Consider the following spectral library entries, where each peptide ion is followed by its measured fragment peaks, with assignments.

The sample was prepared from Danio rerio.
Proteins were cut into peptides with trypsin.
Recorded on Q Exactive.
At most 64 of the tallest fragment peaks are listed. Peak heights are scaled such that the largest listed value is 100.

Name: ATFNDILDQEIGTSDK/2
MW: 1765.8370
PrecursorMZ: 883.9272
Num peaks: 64
129.102 14 y1-H2O
145.097 9 a2
147.113 14 y1
157.133 24
171.149 13
173.092 9 b2
175.119 7
185.128 19
187.108 13
199.144 19
201.123 7 DI-CO internal
221.128 7 TF-CO internal
226.118 8
229.117 8 DI internal
230.077 9 ND internal
249.122 7 TF internal
260.197 7
262.118 16 FN internal
272.161 8 IGT internal
300.155 34 EIG internal
302.149 18 b3-H2O
312.227 8
343.161 9 NDI internal
349.171 19 y3
373.133 8 DQE internal
377.145 38 FND internal
437.204 8
445.208 11
450.220 14 y4
478.192 13 TFND internal
486.218 11 LDQE internal
489.230 8 y5-H2O
507.241 65 y5
514.188 7
531.215 8 b5-H2O
532.203 15 b5-NH3
549.230 17 b5
585.341 10
599.289 10
617.291 12
620.324 38 y6
627.273 8
644.300 8 b6-H2O
645.284 9 b6-NH3
692.868 8
749.366 16 y7
776.365 12
842.431 9
860.403 19 y8-NH3
877.424 26 y8
992.451 66 y9
1087.521 9 y10-H2O
1093.541 8
1094.547 9
1105.536 100 y10
1180.573 10
1181.575 16
1218.618 30 y11
1252.625 9
1333.647 22 y12
1366.633 8
1367.642 16
1384.725 11
1447.690 17 y13
Est. probability: 99%

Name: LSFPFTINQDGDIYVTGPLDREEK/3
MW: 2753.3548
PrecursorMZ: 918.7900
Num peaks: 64
201.123 24 b2
215.139 12 TI internal
217.133 33 FP-CO internal
228.134 12 IN internal
245.128 27 FP internal
288.202 12
328.163 18 PFT-H2O internal
330.181 14 b3-H2O
346.174 27 PFT internal
358.165 13
359.238 13
415.182 11
487.301 17
522.768 17 y9 2+
561.300 26 y4
600.383 22
671.420 35
742.458 34
796.404 14 y14 2+
797.393 13
803.396 23
815.386 15
817.352 16
852.418 15
871.506 16
886.466 40 y7
943.482 67 y8
958.537 45
960.478 18
966.450 16 y17-NH3 2+
974.964 43 y17 2+
988.435 25
1031.515 18 y18 2+
1032.004 20
1044.529 100 y9
1047.512 23
1058.490 21
1073.520 14 y19-NH3 2+
1082.029 33 y19 2+
1083.514 13
1095.422 13
1101.515 19
1118.558 34
1122.492 18
1135.500 14
1136.521 12
1143.600 42 y10
1156.063 28
1186.059 12
1195.565 19 y21-NH3 2+
1204.093 44 y21 2+
1214.664 12
1221.580 17
1222.067 17
1248.588 13
1264.581 12
1306.661 39 y11
1318.631 12
1419.757 16 y12
1420.735 12
1591.810 20 y14
1706.826 17 y15
1707.805 16
1949.902 15
Est. probability: 99%

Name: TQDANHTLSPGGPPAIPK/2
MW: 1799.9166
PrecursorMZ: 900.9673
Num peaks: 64
129.102 22 y1-H2O
147.112 17 y1
204.133 4
217.108 4
226.154 19 y2-H2O
230.113 8 b2
244.165 100 y2
266.149 11 PPA internal
270.181 8
308.088 8
345.139 5 b3
351.238 5
357.248 7 y3
369.248 7
379.232 9 PPAI internal
383.265 9
420.207 19
424.219 8
477.244 15 PGGPPA internal
482.332 5
519.275 8
562.331 4
577.280 5
590.337 13
622.392 9 y6
629.794 5 b13-H2O 2+
632.359 5
638.802 10 b13 2+
639.290 11
667.275 12 b6
677.361 7
687.324 12 b14 2+
698.407 6
713.834 5 b15-H2O 2+
714.338 5 b15-H2O 2+ iso1
722.843 10 b15 2+
723.331 5
750.315 6 b7-H2O
768.325 14 b7
820.437 6
833.484 22 y9
863.394 8 b8-H2O
868.402 5
868.913 8
881.411 16 b8
882.398 6
883.512 4
891.950 6 p-H2O 2+
920.522 13 y10
932.428 4
933.413 7
950.429 30 b9-H2O
968.442 34 b9
1033.606 11 y11
1122.514 5 b11
1134.657 10 y12
1161.532 6 b12-H2O
1179.538 25 b12
1271.710 7 y13
1444.676 15 b15
1529.752 6
1539.746 4 b16-H2O
1540.734 6 b16-NH3
1557.763 26 b16
Est. probability: 99%

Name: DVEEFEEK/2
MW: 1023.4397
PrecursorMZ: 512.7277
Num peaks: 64
72.081 19 imm V
74.061 4
84.045 7 imm E-H2O
84.081 9 imm K-NH3
86.097 24
88.040 5 a1
101.071 3
102.055 9 imm E
110.072 5
119.082 2
120.081 14 imm F
127.087 6
129.102 14 y1-H2O
130.086 5 y1-NH3
131.082 3
136.062 3
136.076 6
141.102 2
142.086 5
143.118 2
145.061 2
147.113 12 y1
152.057 4
157.133 2
159.076 3
169.097 6
173.092 2
173.128 2
175.119 6
183.113 2
185.129 2
187.108 100 a2
196.063 2
197.129 2
200.139 5
201.123 3
213.085 3
215.102 14 b2
215.136 2
230.113 2
234.145 2
240.135 3
241.081 4 EE-H2O internal
249.123 3 EF-CO internal
258.144 9 y2-H2O
259.091 7 EE internal
260.197 2
276.155 10 y2
277.118 6 EF internal
367.123 2
387.186 6 y3-H2O
388.149 5 EEF-H2O internal
405.196 4 y3
405.739 4
406.160 5 EEF internal
552.266 10 y4
564.281 2
655.353 2
657.410 2
663.292 3 y5-H2O
681.307 7 y5
713.422 2
792.339 6 y6-H2O
810.349 18 y6
Est. probability: 99%

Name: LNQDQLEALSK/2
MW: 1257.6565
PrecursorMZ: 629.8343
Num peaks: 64
87.056 6 imm N
88.040 6 imm D
101.071 13 imm Q
102.055 16 imm E
110.071 21
120.081 23
129.102 77 y1-H2O
130.086 16 y1-NH3
131.118 9
136.075 100
141.102 6
143.118 5
147.113 35 y1
171.113 5
173.092 7
175.119 19
181.061 8
183.112 11
183.149 6
185.165 6
197.128 6
199.180 10
200.139 7 a2
201.086 15
201.123 8
204.134 10
211.107 7 b2-NH3
215.138 5
227.102 6
228.134 14 b2
229.117 7
234.144 13 y2
235.144 53
242.150 9
242.185 5
258.144 5
260.196 6
263.138 12
276.156 5
288.201 10
294.181 10
300.155 8
357.249 18
375.224 8
406.158 5
504.269 7
547.312 7 y5
622.235 5
633.306 7
660.390 6 y6
747.347 7
780.372 13
787.454 8
788.450 8 y7
860.441 9
895.401 11
903.477 10 y8
959.493 8
996.450 23
1015.558 12
1017.539 8
1027.429 6
1031.534 6 y9
1055.436 7
Est. probability: 99%